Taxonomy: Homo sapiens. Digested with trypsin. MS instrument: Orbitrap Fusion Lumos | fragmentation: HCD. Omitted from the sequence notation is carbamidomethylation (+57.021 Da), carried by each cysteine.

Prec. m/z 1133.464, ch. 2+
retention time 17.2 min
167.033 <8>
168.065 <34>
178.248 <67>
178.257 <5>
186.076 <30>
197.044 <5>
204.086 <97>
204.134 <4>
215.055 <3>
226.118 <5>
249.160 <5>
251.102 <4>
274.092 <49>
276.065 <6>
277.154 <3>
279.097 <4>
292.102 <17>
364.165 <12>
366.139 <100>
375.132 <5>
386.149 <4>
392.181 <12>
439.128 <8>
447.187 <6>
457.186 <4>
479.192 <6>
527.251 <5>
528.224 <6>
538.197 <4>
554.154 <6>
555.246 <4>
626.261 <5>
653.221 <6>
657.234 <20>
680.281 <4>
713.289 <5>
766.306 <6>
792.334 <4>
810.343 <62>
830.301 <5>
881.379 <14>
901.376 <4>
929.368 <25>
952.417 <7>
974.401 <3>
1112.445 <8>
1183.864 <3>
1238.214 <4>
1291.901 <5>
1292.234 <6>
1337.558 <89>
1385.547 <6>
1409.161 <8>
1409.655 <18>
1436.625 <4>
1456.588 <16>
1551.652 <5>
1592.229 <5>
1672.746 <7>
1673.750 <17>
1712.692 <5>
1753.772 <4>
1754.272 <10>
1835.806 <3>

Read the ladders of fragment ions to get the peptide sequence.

Precursor m/z 1133.464, charge 2+, neutral mass 2264.913 Da.

y series, C-terminal end first, starting from the mass of water plus a proton (19.018):
y2 204.134: +185.116 = a gap that could be G + K
y3 364.165: +160.031 = C(+57.02)
y4 479.192: +115.027 = D
y5 626.261: +147.069 = F
y6 713.289: +87.028 = S
y7 810.343: +97.054 = P
y8 881.379: +71.036 = A
y9 952.417: +71.038 = A
y10 1112.445: +160.028 = C(+57.02)
y12 1337.558: +225.113 = a gap that could be P + Q
y13 1436.625: +99.067 = V
y14 1551.652: +115.027 = D
Gap from the last y ion to MH+: 714.27 = residues not identified by this step

b ions, from the N-terminus, starting at a proton (1.007):
b2 277.154: +276.147 = a gap that could be L/I + Y
b3 392.181: +115.027 = D
b4 555.246: +163.065 = Y
b6 830.301: +275.055 = a gap that could be C(+57.02) + D
b7 929.368: +99.067 = V
b ion 1385.547: +456.179 = residues not identified by this step
b ion 1456.588: +71.041 = A

b 555.246 plus y 1551.652 differs from the neutral mass plus two protons by 160.03 = C(+57.02)

Sequence with mass gaps: <276.147>DYCDV<225.113>CAAPSFDC<185.116>.

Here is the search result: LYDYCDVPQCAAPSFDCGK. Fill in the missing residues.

LY accounts for the 276.147 gap (calc. 276.147).
PQ accounts for the 225.113 gap (calc. 225.111).
GK accounts for the 185.116 gap (calc. 185.116).
Peptide mass: 2264.918 Da (calculated).

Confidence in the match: confident, 99%
Peak labels: {"204.13": "y2 +GK", "364.17": "y3 +C", "479.19": "y4 +D", "626.26": "y5 +F", "713.29": "y6 +S", "810.34": "y7 +P", "881.38": "y8 +A", "952.42": "y9 +A", "1112.45": "y10 +C", "1337.56": "y12 +PQ", "1436.63": "y13 +V", "1551.65": "y14 +D", "277.15": "b2 +LY", "392.18": "b3 +D", "555.25": "b4 +Y", "830.30": "b6 +CD", "929.37": "b7 +V", "1385.55": "b11", "1456.59": "b12 +A", "792.33": "y7-18", "249.16": "a2", "527.25": "a4", "901.38": "a7", "375.13": "internal-CDV", "386.15": "internal-PQC", "439.13": "internal-DYC", "447.19": "internal-PSFD", "457.19": "internal-PQCA", "528.22": "internal-PQCAA", "538.20": "internal-YCDV", "554.15": "internal-DYCD"}